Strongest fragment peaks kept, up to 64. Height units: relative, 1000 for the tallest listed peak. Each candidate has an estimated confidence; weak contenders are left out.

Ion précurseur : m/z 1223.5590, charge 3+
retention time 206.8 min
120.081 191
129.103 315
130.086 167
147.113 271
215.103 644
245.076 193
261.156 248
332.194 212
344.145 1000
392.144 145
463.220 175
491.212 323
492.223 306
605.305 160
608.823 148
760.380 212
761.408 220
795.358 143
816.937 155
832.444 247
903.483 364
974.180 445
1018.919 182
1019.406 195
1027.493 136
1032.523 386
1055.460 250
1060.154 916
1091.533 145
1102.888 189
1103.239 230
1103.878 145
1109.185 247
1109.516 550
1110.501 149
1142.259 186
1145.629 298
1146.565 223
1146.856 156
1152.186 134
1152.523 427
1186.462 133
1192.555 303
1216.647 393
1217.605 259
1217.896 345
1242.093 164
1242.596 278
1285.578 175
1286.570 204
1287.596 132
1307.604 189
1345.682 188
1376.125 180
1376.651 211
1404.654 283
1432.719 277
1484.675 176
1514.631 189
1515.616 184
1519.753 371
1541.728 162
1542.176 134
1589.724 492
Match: VDEFPLC(+57.02)GHMVSDEYEQLSSEALEAARIC(+57.02)ANK, probability 99%
Modifications: carbamidomethylation on C7 and carbamidomethylation on C29; Molecular formula: C155H242N42O55S3; Share of listed intensity explained: 66%; Bonds covered: 24 of 31; Species: Homo sapiens; Measured neutral mass: 3667.655 Da; Residues whose order the peaks leave open: V1-D2, P5-L6, S12-D13, E14-Q17, A22-L23
Peaks accounted for:
ion	m/z
imm. F	120.081
y1-18	129.103
y1-17	130.086
y1	147.113
b2	215.103
int DE	245.076
y2	261.156
y3	332.194
b3	344.145
int DEF	392.144
a4	463.220
b4	491.212
y4	492.223
y5	605.305
y11^2	608.823
y14^2	760.380
y6	761.408
y7	832.444
y8	903.483
b17^2	1018.919
y9	1032.523
b9	1055.460
y19^2	1091.533
y29^3	1109.185
y29^3+i	1109.516
y21^2	1192.555
y11	1216.647
parent-17^3	1217.896
y22^2	1242.093
y22^2+i	1242.596
b11	1285.578
y23^2	1307.604
y12	1345.682
y24^2	1376.125
y25^2	1404.654
y13	1432.719
y26^2	1484.675
y14	1519.753
y28^2	1589.724

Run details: Species of origin: Homo sapiens. The sample: method: Q Exactive, LC-MS/MS. Proteins were digested with trypsin. The method of fragmentation was HCD.